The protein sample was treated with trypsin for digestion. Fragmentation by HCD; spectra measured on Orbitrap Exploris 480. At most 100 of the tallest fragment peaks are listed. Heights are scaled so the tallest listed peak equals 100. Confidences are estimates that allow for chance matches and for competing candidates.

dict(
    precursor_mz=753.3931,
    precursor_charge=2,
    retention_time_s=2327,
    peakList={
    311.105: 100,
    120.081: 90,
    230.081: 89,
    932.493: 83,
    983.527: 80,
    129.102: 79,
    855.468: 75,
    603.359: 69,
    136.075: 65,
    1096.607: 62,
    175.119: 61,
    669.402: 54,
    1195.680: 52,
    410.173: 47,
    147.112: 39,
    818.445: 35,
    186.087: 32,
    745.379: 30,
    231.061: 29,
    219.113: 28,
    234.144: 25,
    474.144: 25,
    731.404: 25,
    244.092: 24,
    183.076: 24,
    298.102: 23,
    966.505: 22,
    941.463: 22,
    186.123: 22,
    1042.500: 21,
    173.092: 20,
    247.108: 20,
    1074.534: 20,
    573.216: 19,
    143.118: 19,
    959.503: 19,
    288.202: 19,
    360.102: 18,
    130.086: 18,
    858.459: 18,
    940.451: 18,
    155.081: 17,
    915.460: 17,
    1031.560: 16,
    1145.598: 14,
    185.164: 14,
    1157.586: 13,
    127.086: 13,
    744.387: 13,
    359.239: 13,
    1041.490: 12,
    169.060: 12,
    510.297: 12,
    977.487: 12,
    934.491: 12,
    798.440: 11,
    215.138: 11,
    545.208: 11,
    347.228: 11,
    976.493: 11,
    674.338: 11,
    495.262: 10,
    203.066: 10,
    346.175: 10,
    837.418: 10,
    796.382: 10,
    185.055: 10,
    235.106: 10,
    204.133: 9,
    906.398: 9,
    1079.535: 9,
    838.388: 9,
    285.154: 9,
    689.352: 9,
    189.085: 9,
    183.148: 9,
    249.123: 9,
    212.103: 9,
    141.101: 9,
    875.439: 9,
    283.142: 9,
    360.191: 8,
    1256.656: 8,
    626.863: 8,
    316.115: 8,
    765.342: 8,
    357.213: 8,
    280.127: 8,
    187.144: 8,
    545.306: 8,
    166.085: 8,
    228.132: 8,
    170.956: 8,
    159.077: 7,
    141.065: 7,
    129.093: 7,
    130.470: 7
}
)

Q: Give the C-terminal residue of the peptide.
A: Arginine [R].

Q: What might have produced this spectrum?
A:
1) YM[+15.9949]VIQGEPNAVIR (confidence 99%)

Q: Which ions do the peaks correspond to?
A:
136.08  imm Y
175.12  y1
247.11  b2-CH4SO
283.14  internal-PNA
288.20  y2
311.11  b2
346.18  b3-CH4SO
360.19  internal-M[+15.9949]VI
410.17  b3
669.40  y6
744.39  prec-H2O++
798.44  y7
855.47  y8
966.51  y9-NH3
983.53  y9
1096.61  y10
1195.68  y11
Likely interfering peptide: GQVM[+15.9949]DTLAEIQER/2 at m/z 753.37, with b2 186.09, b3 285.15, y4 545.31, y6 745.38, y9 1074.53